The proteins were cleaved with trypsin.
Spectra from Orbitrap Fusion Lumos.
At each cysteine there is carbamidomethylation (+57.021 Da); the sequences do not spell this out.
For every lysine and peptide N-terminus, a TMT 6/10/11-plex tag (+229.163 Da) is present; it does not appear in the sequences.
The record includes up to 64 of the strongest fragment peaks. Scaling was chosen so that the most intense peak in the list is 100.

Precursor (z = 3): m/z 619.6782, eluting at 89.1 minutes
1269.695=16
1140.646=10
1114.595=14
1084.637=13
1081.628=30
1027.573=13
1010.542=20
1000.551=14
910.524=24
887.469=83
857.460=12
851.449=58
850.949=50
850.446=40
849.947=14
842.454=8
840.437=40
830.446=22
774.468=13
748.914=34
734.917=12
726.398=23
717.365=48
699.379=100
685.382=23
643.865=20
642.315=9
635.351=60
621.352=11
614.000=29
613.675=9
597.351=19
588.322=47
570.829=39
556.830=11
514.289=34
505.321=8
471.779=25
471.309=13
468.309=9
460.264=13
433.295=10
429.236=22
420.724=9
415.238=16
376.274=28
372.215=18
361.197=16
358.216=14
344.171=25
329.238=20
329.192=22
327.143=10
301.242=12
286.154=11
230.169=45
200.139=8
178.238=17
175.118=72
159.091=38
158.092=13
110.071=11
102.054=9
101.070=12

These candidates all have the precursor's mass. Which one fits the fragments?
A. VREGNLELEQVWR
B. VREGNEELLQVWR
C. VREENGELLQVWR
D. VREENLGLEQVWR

It's D: VREENLGLEQVWR.

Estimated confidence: 99%
Matched peaks: 175.118 -> y1, 361.197 -> y2, 460.264 -> y3, 588.322 -> y4, 717.365 -> y5, 830.446 -> y6, 887.469 -> y7, 1000.551 -> y8, 1114.595 -> y9, 329.238 -> b1, 372.215 -> b4^2, 857.460 -> b5, 429.236 -> b5^2, 1027.573 -> b7, 514.289 -> b7^2, 1140.646 -> b8, 570.829 -> b8^2, 1269.695 -> b9, 635.351 -> b9^2, 699.379 -> b10^2, 748.914 -> b11^2, 158.092 -> y1-NH3, 344.171 -> y2-NH3, 286.154 -> y4-NH3^2, 468.309 -> b2-NH3, 597.351 -> b3-NH3, 726.398 -> b4-NH3, 840.437 -> b5-NH3, 420.724 -> b5-NH3^2, 1010.542 -> b7-NH3, 301.242 -> a1, 613.675 -> precursor-H2O^3, 614.000 -> precursor-NH3^3, 101.070 -> imm Q, 102.054 -> imm E, 159.091 -> imm W, 230.169 -> intact tag